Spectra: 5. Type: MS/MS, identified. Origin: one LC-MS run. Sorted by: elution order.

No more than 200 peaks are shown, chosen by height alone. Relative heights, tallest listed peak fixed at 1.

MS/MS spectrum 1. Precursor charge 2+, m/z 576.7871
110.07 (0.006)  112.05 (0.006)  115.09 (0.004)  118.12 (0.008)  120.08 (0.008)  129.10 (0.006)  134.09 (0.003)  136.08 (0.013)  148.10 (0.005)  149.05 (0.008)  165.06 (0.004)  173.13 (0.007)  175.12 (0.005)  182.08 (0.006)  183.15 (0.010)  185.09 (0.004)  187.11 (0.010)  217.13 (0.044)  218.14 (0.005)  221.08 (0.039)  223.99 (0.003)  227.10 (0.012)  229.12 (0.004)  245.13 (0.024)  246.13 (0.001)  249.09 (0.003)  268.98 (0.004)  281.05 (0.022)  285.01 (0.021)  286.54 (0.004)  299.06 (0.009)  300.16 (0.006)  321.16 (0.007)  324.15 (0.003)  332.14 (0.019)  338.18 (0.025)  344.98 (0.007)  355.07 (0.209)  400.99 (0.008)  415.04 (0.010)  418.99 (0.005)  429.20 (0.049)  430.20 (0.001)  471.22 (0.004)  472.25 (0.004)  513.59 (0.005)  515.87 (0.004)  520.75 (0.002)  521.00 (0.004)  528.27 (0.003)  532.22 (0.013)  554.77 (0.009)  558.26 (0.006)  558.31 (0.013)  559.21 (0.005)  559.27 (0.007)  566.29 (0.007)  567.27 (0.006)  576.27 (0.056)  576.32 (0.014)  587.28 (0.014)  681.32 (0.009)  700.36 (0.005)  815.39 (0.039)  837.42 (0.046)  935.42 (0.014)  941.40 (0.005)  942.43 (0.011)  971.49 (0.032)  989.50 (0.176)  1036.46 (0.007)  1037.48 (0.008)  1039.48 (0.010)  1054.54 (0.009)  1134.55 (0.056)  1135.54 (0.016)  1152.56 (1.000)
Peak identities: 182.08 = y1; 338.18 = y2; 566.29 = y4; 681.32 = y5; 837.42 = y6; 472.25 = b4; 587.28 = b5; 700.36 = b6; 815.39 = b7; 971.49 = b8; 321.16 = y2-NH3; 935.42 = y7-NH3; 1036.46 = y8-NH3; 173.13 = a2; 1152.56 = p; 136.08 = imm. Y
Likeliest peptide: VTDRDIDRY
Certainty: 90%
Other contenders: none

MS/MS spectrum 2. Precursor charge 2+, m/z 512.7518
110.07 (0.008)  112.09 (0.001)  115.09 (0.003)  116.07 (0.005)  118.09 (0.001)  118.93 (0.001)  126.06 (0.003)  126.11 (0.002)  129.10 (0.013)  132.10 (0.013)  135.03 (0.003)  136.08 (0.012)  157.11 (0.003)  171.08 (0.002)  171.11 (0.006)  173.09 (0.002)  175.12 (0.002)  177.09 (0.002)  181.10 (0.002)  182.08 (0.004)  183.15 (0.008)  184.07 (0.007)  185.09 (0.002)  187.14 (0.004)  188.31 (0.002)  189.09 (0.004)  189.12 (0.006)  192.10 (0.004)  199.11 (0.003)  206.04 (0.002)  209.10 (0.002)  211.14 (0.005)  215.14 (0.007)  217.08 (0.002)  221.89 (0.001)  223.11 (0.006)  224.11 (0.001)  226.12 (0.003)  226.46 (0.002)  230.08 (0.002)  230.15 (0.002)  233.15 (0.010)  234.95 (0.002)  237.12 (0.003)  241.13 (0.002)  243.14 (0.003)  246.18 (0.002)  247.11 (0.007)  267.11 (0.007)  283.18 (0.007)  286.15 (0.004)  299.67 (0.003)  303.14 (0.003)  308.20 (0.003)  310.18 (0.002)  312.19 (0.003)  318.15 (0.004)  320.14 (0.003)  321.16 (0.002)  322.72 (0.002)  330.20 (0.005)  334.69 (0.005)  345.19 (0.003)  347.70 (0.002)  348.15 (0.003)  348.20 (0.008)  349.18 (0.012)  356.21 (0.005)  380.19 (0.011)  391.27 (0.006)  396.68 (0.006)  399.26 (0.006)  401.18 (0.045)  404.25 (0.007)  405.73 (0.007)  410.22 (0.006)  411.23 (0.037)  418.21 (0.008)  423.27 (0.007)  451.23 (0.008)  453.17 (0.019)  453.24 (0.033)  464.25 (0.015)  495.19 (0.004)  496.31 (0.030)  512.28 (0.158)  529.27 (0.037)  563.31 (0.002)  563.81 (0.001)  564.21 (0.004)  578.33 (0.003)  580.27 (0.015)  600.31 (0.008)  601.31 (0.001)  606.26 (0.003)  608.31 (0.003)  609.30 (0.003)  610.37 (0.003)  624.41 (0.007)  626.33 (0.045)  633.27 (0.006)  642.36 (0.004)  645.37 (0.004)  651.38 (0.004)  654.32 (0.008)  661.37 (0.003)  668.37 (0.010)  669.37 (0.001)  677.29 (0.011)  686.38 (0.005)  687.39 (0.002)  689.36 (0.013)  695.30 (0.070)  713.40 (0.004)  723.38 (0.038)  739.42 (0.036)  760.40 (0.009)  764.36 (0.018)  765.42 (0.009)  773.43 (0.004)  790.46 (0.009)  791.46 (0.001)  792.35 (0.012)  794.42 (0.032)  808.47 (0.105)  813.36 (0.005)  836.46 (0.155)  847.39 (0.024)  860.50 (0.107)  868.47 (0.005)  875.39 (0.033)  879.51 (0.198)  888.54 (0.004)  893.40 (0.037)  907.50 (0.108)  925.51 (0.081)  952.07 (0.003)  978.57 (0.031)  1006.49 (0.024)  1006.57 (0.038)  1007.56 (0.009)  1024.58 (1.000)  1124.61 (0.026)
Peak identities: 132.10 = y1; 233.15 = y2; 330.20 = y3; 243.14 = b2; 380.19 = b3; 451.23 = b4; 226.12 = b4++; 580.27 = b5; 695.30 = b6; 348.15 = b6++; 792.35 = b7; 396.68 = b7++; 893.40 = b8; 312.19 = y3-H2O; 764.36 = y7-H2O; 677.29 = b6-H2O; 875.39 = b8-H2O; 215.14 = a2; 110.07 = imm. H
Likeliest peptide: IEHAEDPTI
Certainty: 90%
Other contenders: none
Likely co-fragmented peptide: REDKPPLAV/2 at m/z 512.79, with 118.09 = y1; 189.12 = y2; 286.15 = b2; 399.26 = y4; 401.18 = b3; 496.31 = y5; 529.27 = b4; 624.41 = y6; 626.33 = b5; 723.38 = b6; 836.46 = b7; 907.50 = b8

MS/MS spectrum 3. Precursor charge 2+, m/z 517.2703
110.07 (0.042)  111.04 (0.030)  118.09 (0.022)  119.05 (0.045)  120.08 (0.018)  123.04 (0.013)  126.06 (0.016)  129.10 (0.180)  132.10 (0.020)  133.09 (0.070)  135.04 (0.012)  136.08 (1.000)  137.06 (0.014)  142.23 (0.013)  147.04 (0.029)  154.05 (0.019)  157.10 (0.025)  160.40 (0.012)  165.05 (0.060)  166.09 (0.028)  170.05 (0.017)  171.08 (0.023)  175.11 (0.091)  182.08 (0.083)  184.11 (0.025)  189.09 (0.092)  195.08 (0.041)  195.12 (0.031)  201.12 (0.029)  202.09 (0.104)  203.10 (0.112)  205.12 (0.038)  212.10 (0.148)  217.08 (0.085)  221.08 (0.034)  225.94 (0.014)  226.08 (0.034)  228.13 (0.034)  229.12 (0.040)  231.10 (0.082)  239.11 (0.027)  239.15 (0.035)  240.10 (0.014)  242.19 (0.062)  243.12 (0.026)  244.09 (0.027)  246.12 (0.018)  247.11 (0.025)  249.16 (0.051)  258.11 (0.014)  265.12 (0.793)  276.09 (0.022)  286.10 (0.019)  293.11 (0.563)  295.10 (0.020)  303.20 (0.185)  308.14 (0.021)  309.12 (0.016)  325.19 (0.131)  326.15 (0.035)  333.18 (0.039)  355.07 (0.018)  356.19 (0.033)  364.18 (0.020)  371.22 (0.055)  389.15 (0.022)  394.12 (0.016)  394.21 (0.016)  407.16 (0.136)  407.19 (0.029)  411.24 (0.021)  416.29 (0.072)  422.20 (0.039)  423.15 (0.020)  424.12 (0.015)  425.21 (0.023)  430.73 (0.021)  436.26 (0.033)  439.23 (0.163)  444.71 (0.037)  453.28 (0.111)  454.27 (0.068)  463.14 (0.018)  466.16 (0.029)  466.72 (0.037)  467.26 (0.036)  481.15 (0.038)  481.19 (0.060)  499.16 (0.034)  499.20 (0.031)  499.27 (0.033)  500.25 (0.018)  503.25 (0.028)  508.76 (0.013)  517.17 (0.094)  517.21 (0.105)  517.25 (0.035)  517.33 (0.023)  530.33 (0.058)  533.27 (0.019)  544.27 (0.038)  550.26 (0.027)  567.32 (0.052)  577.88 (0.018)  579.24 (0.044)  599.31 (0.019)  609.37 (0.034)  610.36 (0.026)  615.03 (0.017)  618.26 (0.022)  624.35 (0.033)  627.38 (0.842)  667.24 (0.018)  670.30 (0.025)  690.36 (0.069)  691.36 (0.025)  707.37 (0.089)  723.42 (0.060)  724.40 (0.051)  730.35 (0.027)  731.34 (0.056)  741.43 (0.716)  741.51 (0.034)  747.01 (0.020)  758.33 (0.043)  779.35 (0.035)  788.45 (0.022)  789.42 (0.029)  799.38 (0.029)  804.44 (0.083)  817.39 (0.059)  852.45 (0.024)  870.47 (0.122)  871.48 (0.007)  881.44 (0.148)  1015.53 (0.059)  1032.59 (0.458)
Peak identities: 118.09 = y1; 175.11 = y2; 303.20 = y3; 416.29 = y4; 530.33 = y5; 627.38 = y6; 741.43 = y7; 371.22 = y7++; 870.47 = y8; 293.11 = b2; 407.16 = b3; 618.26 = b5; 731.34 = b6; 157.10 = y2-H2O; 610.36 = y6-NH3; 724.40 = y7-NH3; 852.45 = y8-H2O; 389.15 = b3-H2O; 265.12 = a2; 508.76 = p-NH3++; 184.11 = internal NP-CO; 212.10 = internal NP; 226.08 = internal EN-H2O; 228.13 = internal NL; 242.19 = internal LK; 244.09 = internal EN; 325.19 = internal PNL; 326.15 = internal NPN; 439.23 = internal NPNL; 453.28 = internal PNLK; 136.08 = imm. Y; 871.48 = y8 M+1
Likeliest peptide: YENPNLKGV
Certainty: 99%
Other contenders: none

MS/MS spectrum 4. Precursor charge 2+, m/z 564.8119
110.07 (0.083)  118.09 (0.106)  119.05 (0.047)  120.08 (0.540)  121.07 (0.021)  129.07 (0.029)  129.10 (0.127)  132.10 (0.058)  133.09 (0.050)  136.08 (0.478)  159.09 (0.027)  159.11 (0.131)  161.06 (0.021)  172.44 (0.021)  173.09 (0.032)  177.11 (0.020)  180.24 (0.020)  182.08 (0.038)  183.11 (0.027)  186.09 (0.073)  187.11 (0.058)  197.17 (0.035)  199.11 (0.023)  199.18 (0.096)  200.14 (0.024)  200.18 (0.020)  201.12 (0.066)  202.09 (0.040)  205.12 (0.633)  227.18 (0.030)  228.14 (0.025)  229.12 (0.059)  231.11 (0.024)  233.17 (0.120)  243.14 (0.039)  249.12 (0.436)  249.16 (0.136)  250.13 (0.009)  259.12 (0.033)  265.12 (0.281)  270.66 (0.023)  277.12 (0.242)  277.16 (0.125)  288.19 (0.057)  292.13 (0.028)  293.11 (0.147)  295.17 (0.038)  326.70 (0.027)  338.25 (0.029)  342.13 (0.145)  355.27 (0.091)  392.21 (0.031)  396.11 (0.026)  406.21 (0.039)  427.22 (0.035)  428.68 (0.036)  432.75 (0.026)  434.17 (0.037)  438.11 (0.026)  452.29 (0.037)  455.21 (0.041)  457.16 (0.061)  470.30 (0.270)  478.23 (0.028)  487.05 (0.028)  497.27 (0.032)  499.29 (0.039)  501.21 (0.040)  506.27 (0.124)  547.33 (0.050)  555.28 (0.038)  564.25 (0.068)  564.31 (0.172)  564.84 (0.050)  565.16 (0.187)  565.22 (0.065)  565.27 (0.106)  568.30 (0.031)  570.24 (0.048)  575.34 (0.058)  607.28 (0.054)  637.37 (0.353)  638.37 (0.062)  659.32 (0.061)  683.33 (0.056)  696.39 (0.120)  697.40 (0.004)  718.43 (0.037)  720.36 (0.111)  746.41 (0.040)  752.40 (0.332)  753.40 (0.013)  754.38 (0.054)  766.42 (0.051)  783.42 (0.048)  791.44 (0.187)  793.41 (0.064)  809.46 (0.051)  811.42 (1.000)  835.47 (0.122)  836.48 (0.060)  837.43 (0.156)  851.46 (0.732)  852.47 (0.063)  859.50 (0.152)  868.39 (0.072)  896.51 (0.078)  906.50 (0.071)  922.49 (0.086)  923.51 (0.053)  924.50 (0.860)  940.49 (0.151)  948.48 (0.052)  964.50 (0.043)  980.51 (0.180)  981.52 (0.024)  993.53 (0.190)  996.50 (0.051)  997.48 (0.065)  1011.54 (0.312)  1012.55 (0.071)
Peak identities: 118.09 = y1; 205.12 = y2; 659.32 = y6; 355.27 = b3; 470.30 = b4; 696.39 = b6; 811.42 = b7; 406.21 = b7++; 924.50 = b8; 1011.54 = b9; 506.27 = b9++; 187.11 = y2-H2O; 338.25 = b3-NH3; 452.29 = b4-H2O; 793.41 = b7-H2O; 906.50 = b8-H2O; 993.53 = b9-H2O; 497.27 = b9-H2O++; 783.42 = a7; 896.51 = a8; 342.13 = internal DPE; 455.21 = internal LDPE; 457.16 = internal DPED; 697.40 = b6 M+1
Likeliest peptide: KLLDPEDISV
Certainty: 99%
Other contenders: none
Likely co-fragmented peptide: FEVDSRVYL/2 at m/z 564.29, with 132.10 = y1; 277.12 = b2; 295.17 = y2; 637.37 = y5; 752.40 = y6; 851.46 = y7; 980.51 = y8

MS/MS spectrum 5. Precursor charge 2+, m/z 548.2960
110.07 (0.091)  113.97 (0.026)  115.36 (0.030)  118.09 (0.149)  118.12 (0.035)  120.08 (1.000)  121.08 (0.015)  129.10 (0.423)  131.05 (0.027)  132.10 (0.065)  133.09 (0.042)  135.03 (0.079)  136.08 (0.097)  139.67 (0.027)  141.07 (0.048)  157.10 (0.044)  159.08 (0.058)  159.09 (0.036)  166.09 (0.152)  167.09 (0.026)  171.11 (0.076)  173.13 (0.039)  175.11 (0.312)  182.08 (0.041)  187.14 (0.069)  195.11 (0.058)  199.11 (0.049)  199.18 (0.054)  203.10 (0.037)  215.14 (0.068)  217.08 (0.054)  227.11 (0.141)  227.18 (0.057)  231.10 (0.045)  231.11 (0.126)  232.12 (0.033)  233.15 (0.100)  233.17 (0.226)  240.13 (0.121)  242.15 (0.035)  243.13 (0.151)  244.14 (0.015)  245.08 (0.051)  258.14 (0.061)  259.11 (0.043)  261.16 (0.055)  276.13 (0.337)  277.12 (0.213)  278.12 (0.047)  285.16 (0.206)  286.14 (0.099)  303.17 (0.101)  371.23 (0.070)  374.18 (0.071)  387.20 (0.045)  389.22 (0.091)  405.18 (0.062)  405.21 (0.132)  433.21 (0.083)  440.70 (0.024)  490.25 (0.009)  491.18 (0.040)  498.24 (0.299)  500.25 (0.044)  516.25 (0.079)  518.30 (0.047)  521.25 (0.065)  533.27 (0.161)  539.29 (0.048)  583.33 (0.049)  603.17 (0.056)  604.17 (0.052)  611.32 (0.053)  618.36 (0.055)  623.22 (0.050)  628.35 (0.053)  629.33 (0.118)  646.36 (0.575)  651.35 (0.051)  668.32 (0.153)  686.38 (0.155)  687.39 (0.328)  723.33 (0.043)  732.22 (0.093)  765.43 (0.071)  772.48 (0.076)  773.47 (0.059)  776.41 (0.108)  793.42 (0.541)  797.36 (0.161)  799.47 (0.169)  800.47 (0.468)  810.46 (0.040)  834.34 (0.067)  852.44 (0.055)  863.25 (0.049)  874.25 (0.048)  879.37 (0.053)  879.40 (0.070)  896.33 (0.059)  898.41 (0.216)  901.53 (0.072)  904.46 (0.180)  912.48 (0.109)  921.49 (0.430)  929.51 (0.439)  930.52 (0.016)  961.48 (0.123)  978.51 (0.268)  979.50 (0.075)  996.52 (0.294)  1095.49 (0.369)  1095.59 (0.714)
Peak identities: 118.09 = y1; 175.11 = y2; 303.17 = y3; 258.14 = b2; 405.21 = b3; 533.27 = b4; 646.36 = b5; 793.42 = b6; 921.49 = b7; 978.51 = b8; 157.10 = y2-H2O; 285.16 = y3-H2O; 286.14 = y3-NH3; 433.21 = y4-NH3; 240.13 = b2-H2O; 387.20 = b3-H2O; 516.25 = b4-NH3; 628.35 = b5-H2O; 629.33 = b5-NH3; 904.46 = b7-NH3; 961.48 = b8-NH3; 618.36 = a5; 765.43 = a6; 539.29 = p-H2O++; 1095.59 = p; 389.22 = internal FQL; 120.08 = imm. F; 121.08 = imm. F M+1
Likeliest peptide: KEFQLFQGV
Certainty: 99%
Other contenders: none

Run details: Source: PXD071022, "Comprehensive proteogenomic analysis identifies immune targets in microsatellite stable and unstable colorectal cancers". The sample under study is from Homo sapiens. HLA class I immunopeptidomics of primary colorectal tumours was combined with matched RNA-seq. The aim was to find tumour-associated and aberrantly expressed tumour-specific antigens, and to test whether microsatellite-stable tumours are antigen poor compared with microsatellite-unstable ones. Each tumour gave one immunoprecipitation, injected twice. Conditions of this sample: material: primary tumor tissue (large intestine); clinical group: mucinous adenocarcinoma; extract: HLA class I peptides (W6/32 immunoprecipitation). Digestion protocol: none (no protease). Run on Orbitrap Ascend.